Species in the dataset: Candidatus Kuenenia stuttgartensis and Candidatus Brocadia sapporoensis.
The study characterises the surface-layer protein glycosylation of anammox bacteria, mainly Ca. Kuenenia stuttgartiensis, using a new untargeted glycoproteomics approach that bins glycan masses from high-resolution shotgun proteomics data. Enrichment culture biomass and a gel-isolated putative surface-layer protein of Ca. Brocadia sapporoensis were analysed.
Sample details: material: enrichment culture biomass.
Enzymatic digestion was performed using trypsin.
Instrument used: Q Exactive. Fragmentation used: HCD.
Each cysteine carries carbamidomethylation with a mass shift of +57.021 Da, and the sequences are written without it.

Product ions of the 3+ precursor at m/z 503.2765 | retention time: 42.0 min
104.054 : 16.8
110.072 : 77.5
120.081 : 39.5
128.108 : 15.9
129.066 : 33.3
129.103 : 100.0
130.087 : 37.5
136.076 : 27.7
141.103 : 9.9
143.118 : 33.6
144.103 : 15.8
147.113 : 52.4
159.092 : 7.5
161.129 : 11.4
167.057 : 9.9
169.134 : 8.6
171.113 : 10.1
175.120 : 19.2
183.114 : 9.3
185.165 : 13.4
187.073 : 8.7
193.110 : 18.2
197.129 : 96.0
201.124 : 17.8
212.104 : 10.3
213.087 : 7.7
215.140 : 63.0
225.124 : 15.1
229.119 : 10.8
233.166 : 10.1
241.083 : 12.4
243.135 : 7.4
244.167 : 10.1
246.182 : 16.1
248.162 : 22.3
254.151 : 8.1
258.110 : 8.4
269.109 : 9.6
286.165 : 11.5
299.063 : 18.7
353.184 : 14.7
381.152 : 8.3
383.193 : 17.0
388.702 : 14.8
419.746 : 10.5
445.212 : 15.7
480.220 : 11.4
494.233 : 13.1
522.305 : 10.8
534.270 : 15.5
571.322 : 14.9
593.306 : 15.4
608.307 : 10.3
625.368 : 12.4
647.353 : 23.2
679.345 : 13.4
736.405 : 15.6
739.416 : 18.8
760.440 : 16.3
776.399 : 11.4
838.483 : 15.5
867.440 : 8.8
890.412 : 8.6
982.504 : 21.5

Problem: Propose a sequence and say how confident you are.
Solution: EIQEGIVNHEIVK, 0.99

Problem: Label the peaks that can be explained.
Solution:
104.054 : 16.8 n/a
110.072 : 77.5 Imm-H
120.081 : 39.5 n/a
128.108 : 15.9 n/a
129.066 : 33.3 n/a
129.103 : 100.0 y1-H2O
130.087 : 37.5 y1-NH3
136.076 : 27.7 n/a
141.103 : 9.9 n/a
143.118 : 33.6 n/a
144.103 : 15.8 n/a
147.113 : 52.4 y1
159.092 : 7.5 n/a
161.129 : 11.4 n/a
167.057 : 9.9 n/a
169.134 : 8.6 n/a
171.113 : 10.1 n/a
175.120 : 19.2 n/a
183.114 : 9.3 n/a
185.165 : 13.4 n/a
187.073 : 8.7 n/a
193.110 : 18.2 n/a
197.129 : 96.0 n/a
201.124 : 17.8 n/a
212.104 : 10.3 n/a
213.087 : 7.7 n/a
215.140 : 63.0 a2
225.124 : 15.1 b2-H2O
229.119 : 10.8 n/a
233.166 : 10.1 n/a
241.083 : 12.4 n/a
243.135 : 7.4 b2
244.167 : 10.1 n/a
246.182 : 16.1 y2
248.162 : 22.3 n/a
254.151 : 8.1 n/a
258.110 : 8.4 n/a
269.109 : 9.6 n/a
286.165 : 11.5 n/a
299.063 : 18.7 n/a
353.184 : 14.7 b3-H2O
381.152 : 8.3 NHE internal
383.193 : 17.0 n/a
388.702 : 14.8 n/a
419.746 : 10.5 y7++
445.212 : 15.7 n/a
480.220 : 11.4 VNHE internal
494.233 : 13.1 n/a
522.305 : 10.8 n/a
534.270 : 15.5 n/a
571.322 : 14.9 n/a
593.306 : 15.4 n/a
608.307 : 10.3 n/a
625.368 : 12.4 y5
647.353 : 23.2 n/a
679.345 : 13.4 n/a
736.405 : 15.6 n/a
739.416 : 18.8 y6
760.440 : 16.3 n/a
776.399 : 11.4 n/a
838.483 : 15.5 y7
867.440 : 8.8 n/a
890.412 : 8.6 n/a
982.504 : 21.5 n/a